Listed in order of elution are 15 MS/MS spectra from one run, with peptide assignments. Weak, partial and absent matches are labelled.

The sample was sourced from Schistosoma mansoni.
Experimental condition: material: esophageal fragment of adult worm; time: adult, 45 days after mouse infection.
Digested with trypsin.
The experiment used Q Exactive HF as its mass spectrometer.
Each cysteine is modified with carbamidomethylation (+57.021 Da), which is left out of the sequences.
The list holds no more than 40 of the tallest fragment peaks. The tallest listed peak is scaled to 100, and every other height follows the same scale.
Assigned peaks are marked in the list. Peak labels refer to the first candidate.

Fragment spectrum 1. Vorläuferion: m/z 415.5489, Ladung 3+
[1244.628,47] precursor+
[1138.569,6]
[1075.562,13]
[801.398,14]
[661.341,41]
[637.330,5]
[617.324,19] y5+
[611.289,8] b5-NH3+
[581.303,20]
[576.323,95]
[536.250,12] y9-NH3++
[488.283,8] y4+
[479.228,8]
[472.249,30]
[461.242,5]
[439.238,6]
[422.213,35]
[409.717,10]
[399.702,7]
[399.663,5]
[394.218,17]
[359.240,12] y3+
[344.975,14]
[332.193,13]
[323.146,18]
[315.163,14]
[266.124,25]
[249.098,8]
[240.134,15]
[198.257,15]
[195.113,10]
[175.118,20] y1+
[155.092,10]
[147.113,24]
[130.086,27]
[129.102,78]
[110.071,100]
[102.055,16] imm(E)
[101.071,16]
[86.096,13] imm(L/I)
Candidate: RRAEDEELAR (0.90)
Protein match: ANK_REP_REGION domain-containing protein (A0A3Q0KJ74)

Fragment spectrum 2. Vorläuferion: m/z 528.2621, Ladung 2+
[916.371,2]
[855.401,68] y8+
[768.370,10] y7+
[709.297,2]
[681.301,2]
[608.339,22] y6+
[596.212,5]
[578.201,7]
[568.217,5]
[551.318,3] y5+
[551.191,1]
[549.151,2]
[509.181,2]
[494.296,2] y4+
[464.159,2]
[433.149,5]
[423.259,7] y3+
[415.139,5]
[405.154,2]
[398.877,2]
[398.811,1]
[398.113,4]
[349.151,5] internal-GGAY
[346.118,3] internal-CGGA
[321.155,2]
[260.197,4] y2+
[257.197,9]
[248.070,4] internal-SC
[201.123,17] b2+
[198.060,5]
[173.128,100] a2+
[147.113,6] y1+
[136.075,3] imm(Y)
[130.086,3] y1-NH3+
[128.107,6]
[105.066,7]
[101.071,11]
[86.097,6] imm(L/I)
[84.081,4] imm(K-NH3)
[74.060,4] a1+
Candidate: TVSCGGAYIK (0.99)

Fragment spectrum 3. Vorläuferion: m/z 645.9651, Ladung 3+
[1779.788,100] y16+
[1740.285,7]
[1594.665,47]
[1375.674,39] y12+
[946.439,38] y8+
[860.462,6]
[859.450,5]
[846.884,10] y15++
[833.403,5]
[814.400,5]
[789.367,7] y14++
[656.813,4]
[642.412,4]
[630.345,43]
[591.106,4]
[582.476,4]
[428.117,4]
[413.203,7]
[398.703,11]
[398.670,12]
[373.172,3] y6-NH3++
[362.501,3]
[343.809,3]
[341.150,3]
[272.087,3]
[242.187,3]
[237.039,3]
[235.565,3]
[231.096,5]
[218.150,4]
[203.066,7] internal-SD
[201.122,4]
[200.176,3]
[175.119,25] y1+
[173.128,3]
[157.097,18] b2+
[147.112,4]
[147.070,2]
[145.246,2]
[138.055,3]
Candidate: GVSDSDSSVRPSALQCDR (0.90)
Protein match: Protein VAC14 homolog (A0A5K4F1H6)

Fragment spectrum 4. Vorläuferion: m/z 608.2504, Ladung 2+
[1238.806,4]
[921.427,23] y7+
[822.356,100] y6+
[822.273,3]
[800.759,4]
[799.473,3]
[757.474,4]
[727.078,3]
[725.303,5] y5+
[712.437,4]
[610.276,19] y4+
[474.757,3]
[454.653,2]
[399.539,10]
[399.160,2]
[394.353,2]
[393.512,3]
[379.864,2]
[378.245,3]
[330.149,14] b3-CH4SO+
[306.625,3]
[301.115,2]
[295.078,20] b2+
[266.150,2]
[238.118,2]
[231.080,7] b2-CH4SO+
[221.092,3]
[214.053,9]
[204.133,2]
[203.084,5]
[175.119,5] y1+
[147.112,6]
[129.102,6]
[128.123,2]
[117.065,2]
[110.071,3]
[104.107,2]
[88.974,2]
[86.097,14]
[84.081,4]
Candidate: M(ox)M(ox)VPDCQFR (0.99)
Protein match: Tubulin-specific chaperone A (A0A3Q0KCZ4)

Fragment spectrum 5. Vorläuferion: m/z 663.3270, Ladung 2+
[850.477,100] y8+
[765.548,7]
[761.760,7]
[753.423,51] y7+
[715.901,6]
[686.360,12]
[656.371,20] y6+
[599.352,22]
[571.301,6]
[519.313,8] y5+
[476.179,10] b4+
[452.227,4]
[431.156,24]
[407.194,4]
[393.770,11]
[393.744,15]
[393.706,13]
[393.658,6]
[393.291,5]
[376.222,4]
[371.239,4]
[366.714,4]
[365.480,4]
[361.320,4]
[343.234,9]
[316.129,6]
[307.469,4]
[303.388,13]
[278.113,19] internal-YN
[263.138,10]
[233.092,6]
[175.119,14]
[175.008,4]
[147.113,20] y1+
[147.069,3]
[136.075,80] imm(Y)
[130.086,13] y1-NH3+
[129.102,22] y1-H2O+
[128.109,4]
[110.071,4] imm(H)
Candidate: (pyro)-QSYNPPHTASIK (0.90)
Protein match: DUF3800 domain-containing protein (G4LX23)

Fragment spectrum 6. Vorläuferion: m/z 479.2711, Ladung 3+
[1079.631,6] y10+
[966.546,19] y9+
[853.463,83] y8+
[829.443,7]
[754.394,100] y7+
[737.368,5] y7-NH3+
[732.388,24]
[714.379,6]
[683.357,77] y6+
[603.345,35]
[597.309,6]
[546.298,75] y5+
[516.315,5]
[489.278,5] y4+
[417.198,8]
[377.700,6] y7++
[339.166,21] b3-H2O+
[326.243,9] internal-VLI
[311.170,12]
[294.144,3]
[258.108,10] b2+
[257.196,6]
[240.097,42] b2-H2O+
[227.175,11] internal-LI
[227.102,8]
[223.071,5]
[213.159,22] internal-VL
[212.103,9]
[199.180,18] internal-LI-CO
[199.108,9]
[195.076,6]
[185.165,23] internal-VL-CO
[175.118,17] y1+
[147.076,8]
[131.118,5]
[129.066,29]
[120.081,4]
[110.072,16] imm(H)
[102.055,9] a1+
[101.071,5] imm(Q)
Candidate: EQVLIVAHGNSLR (0.99)
Protein match: 2,3-bisphosphoglycerate-dependent phosphoglycerate mutase (Smp_096760, G4VJD5)
Further peaks fit a co-eluting peptide: GAPESILDR (2+, m/z 479.25): b2+ 129.066; y4+ 516.315; y5+ 603.345; y6+ 732.388; y7+ 829.443

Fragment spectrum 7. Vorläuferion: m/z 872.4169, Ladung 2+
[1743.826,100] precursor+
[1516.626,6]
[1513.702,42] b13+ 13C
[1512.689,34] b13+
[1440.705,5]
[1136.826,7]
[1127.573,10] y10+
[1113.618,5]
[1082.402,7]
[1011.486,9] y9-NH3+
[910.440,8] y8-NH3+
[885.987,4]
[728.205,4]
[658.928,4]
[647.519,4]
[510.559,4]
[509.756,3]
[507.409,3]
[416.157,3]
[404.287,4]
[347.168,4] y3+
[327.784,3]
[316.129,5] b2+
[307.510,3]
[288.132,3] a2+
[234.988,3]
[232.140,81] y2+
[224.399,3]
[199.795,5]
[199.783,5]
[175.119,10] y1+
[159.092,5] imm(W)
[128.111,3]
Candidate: WESVDVTPRPTEDGR (0.90)
Protein match: Isocitrate dehydrogenase [NAD] subunit, mitochondrial (A0A3Q0KUU4)

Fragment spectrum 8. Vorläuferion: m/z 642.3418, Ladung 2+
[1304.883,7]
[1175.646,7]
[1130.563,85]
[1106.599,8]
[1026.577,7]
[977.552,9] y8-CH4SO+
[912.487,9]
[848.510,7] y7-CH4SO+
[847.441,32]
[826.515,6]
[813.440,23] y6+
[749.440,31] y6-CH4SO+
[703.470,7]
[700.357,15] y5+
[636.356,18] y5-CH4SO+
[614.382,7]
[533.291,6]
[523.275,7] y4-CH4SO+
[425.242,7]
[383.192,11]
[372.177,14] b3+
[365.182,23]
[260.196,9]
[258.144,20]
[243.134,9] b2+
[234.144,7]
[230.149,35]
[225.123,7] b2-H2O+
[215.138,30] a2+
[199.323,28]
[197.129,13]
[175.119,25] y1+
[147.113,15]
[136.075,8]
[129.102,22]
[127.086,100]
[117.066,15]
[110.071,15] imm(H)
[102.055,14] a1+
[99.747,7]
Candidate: ELEVLLM(ox)QHR (0.99)

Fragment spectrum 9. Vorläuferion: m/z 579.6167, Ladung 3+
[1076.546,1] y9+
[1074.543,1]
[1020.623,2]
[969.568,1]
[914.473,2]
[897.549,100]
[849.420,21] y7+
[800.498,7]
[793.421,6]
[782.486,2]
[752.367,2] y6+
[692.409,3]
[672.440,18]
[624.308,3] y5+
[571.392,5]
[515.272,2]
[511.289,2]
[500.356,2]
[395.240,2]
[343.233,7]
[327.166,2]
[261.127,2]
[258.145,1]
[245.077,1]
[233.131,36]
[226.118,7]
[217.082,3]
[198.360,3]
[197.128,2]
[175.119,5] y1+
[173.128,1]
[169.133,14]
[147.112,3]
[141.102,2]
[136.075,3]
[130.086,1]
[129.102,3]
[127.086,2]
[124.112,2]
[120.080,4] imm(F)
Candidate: ACTGSIANLPQQSFSR (0.90)
Further peaks fit a co-eluting peptide: M(ox)IPQTALVIR (2+, m/z 579.34): b2+ 261.127; y4+ 500.356; y5+ 571.392; y6+ 672.440; y7+ 800.498; y8+ 897.549

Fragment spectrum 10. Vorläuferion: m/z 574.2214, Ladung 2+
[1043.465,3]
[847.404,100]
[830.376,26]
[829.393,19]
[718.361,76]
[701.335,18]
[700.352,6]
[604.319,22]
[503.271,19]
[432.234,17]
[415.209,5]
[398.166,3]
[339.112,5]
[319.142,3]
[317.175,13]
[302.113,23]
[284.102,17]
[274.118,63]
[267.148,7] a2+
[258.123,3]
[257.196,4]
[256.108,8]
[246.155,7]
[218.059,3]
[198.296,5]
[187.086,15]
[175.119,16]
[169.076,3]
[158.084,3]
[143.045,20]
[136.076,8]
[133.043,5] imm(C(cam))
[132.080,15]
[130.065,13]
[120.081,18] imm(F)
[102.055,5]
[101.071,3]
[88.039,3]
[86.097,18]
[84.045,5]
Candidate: FFCNPM(ox)GCV (0.60)
Further peaks fit a co-eluting peptide: DWENTAWAR (2+, m/z 574.76): y1+ 175.119; y2+ 246.155; b2+ 302.113; y3+ 432.234; y4+ 503.271; y5+ 604.319; y6+ 718.361; y7+ 847.404

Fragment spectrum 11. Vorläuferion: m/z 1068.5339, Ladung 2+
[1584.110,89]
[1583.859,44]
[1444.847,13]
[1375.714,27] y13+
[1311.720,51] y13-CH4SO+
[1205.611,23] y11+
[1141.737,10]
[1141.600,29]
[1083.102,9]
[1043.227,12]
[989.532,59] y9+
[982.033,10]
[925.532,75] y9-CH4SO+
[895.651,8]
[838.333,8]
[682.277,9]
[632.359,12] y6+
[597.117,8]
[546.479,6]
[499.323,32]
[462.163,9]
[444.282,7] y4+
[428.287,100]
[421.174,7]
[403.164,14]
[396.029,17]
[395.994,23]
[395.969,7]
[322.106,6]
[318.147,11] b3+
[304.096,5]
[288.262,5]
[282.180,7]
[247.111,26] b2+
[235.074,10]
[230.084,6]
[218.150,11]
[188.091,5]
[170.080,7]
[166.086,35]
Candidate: VM(ox)AENSLGLSEPLM(ox)TSSPIK (0.90)

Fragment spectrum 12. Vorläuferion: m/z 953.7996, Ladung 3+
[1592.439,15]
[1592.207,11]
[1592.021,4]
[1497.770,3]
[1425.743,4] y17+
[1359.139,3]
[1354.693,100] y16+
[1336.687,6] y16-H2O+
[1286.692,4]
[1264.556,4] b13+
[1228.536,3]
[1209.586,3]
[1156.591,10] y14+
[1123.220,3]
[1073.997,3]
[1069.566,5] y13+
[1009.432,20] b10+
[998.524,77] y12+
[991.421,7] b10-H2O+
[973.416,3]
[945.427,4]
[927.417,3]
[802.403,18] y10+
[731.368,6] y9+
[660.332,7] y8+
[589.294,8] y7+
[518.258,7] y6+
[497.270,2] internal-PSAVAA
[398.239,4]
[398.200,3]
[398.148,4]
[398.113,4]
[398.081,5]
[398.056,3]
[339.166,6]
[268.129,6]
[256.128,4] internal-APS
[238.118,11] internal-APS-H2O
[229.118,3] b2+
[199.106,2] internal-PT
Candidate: DLLM(ox)SM(ox)GSAAPSAVAAPTSAPVAAAAGGGAEK (0.90)
Protein match: Large ribosomal subunit protein P1 (G4VJS1)

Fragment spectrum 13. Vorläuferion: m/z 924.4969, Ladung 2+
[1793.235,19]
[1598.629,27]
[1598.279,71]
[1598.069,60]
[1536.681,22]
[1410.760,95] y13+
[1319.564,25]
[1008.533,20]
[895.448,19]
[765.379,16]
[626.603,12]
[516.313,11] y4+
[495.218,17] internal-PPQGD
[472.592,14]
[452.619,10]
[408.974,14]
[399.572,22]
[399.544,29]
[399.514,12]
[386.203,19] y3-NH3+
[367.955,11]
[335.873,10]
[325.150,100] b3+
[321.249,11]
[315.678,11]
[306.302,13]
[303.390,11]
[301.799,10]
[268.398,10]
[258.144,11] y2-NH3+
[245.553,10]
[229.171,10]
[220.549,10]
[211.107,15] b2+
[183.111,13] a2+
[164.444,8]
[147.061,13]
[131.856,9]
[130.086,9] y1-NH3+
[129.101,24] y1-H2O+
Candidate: (pyro)-QVNLPPQGDISSLIQQK (0.90)
Protein match: Transforming growth factor-beta-induced protein ig-h3 (A0A3Q0KT37)

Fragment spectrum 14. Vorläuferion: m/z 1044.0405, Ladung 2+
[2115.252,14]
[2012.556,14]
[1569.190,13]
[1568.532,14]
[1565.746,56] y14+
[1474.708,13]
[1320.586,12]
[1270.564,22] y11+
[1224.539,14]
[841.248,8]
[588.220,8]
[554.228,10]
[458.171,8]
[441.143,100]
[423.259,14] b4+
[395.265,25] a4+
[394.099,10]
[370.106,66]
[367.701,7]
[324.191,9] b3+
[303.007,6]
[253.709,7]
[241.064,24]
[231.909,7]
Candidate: (pyro)-QVLVVPVVSACDEYAIDVK (0.60)

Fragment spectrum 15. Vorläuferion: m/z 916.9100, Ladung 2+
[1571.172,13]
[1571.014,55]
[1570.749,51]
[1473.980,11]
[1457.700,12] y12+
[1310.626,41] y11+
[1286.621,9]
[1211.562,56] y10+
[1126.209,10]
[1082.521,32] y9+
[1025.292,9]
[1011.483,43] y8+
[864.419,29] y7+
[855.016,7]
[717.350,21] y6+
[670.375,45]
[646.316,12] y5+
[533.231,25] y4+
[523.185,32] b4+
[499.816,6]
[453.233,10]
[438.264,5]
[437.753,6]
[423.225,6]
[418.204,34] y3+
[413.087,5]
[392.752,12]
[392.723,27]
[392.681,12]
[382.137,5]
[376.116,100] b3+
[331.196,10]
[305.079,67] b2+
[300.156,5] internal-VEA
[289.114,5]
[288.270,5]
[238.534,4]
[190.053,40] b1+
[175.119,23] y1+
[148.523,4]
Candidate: (ac)-M(ox)DAFVEAFFAIDQDR (0.99)